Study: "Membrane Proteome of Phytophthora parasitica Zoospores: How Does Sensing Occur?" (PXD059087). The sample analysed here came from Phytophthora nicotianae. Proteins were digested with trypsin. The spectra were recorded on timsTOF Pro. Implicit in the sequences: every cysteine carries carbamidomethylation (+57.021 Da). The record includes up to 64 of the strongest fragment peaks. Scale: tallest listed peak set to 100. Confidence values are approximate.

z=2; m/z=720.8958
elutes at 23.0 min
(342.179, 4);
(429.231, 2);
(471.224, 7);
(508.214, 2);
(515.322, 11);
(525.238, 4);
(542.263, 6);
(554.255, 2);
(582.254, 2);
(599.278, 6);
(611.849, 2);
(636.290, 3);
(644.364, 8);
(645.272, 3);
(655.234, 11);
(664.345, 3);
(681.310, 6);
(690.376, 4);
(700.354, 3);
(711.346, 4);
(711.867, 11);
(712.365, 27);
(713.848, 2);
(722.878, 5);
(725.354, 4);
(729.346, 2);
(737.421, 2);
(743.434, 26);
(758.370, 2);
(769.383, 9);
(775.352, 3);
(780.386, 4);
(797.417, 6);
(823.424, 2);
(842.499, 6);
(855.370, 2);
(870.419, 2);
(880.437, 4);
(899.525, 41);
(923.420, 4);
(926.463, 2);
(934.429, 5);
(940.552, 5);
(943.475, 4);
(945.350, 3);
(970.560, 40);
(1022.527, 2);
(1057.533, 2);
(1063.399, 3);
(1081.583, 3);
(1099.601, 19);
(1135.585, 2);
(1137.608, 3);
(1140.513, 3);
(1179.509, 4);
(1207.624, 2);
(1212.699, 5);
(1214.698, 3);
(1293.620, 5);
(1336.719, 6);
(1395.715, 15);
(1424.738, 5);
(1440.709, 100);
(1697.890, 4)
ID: NNLEAGVVEPAISK (0.99)
Modified residues: none
Molecular formula: C62H105N17O22
Mass error: +10.4 ppm
Matched intensity: 46%
Measured neutral mass: 1439.777 Da
Stretches of unproven order: P10-I12, S13-K14
Marked peaks:
b3 342.179
b4 471.224
y5 515.322
b5-NH3 525.238
b5 542.263
b6-NH3 582.254
b6 599.278
y6 644.364
p-NH3++ 712.365
y7 743.434
b8-NH3 780.386
b8 797.417
y8 842.499
y9 899.525
b9 926.463
y10 970.560
y11-H2O 1081.583
y11 1099.601
b12 1207.624
y12 1212.699